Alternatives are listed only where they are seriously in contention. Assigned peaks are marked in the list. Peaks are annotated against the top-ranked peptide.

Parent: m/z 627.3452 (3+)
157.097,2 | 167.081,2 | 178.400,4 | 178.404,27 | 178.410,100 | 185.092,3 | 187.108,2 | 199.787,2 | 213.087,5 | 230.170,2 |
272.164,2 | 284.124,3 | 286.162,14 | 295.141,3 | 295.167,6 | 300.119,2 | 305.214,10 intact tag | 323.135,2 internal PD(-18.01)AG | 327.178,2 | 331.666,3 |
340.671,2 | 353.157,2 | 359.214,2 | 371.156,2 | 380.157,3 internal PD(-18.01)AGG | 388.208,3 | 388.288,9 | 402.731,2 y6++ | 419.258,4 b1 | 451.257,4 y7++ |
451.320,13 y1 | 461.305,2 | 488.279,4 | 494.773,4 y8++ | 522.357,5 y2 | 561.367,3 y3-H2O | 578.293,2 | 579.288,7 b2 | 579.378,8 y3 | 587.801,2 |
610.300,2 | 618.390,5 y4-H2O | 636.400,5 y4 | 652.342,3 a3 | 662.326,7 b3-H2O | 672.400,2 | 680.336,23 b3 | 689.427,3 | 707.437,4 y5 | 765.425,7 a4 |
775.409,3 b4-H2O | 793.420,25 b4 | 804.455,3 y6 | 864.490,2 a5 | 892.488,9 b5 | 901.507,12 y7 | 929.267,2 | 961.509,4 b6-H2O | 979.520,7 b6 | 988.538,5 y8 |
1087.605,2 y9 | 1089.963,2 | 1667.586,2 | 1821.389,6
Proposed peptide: (+304.21)-NC(+57.02)TIVSPD(-18.01)AGGAK(+304.21)
Conf.: 90%
Modifications: a TMTpro tag on the N-terminus, carbamidomethylation on C2, dehydration on D8 and a TMTpro tag on K13
Calculated monoisotopic mass: 1879.0119 Da
Error: +1.0 ppm
Taxon: Homo sapiens
Precursor neutral mass: 1879.014 Da
Order taken from the database: none

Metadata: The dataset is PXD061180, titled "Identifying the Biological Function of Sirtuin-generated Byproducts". The sample is from Homo sapiens. Sample conditions: strain: HCT116; material: cell lysate; extract: soluble fraction after 48-58 °C heat gradient; multiplexed treatments: water control, O-acetyl-ADP-ribose, ADP-ribose, nicotinamide, NAD, AMP (1 mM each). Protease used: trypsin. Instrument: Orbitrap Fusion Lumos, HCD.